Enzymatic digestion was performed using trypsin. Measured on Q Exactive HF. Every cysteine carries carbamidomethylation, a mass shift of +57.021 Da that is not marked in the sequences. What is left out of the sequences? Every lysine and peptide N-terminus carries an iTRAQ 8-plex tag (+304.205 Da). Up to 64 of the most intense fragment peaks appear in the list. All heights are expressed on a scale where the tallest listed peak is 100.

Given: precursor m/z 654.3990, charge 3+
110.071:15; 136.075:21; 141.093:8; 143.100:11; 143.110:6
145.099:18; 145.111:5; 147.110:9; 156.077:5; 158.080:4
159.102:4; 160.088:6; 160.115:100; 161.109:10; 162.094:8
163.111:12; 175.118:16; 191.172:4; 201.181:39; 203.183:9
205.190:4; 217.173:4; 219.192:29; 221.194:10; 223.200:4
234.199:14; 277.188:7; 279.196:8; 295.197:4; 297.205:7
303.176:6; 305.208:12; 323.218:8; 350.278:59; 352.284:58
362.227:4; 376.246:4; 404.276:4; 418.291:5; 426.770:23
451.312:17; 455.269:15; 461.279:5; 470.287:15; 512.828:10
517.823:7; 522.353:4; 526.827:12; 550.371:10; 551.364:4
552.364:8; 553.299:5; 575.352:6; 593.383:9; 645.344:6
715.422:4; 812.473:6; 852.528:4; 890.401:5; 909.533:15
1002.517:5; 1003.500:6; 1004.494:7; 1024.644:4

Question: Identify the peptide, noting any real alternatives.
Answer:
* KDSLPPYTK [99%]

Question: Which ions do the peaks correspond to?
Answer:
* 136.075 = imm. Y
* 305.208 = tag ion
* 426.770 = b2²⁺
* 451.312 = y1
* 455.269 = y5²⁺
* 461.279 = b3-H2O²⁺
* 470.287 = b3²⁺
* 517.823 = b4-H2O²⁺
* 526.827 = b4²⁺
* 552.364 = y2
* 575.352 = b5²⁺
* 715.422 = y3
* 812.473 = y4
* 852.528 = b2
* 909.533 = y5

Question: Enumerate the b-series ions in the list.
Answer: b2, b3, b4 and b5.